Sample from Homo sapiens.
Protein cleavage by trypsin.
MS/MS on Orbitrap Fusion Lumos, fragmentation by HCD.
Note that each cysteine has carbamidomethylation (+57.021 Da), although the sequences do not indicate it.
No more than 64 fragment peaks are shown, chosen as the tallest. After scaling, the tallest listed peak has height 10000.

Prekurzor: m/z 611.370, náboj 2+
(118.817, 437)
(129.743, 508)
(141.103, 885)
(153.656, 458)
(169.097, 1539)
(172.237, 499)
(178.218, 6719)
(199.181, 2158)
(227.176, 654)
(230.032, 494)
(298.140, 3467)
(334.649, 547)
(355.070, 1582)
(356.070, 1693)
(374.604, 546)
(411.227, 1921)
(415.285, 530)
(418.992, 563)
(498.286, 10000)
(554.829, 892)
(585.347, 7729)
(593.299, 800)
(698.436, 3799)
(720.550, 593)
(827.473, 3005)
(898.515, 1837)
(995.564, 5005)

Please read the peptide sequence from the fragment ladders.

The neutral mass calculated from the precursor m/z 611.370 and charge 2+ is 1220.725 Da.

y ions: C-terminus first, starting mass water plus a proton (19.018):
y? 585.347: +566.329 = a gap of unknown composition
y? 698.436: +113.089 = L/I
y? 827.473: +129.037 = E
y? 898.515: +71.042 = A
y? 995.564: +97.049 = P
From: last y ion; to: whole peptide (MH+); difference: 226.17 = tentatively L/I + L/I

From these steps alone: [gap 226.17]PAEL[gap 566.329]. I and L are not distinguished.

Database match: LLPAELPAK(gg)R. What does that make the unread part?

- LL: calculated 226.168, observed 226.17
- PAK(gg)R: calculated 566.329, observed 566.329
Peptide mass: 1220.724 Da (calculated).

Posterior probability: 99%
Fragment ions: 141.103 (PA-CO internal), 169.097 (PA internal), 199.181 (a2), 227.176 (b2), 298.140 (PAE internal), 411.227 (LPAE internal), 498.286 (y8(2+)), 554.829 (y9(2+)), 585.347 (y4), 698.436 (y5), 827.473 (y6), 898.515 (y7), 995.564 (y8)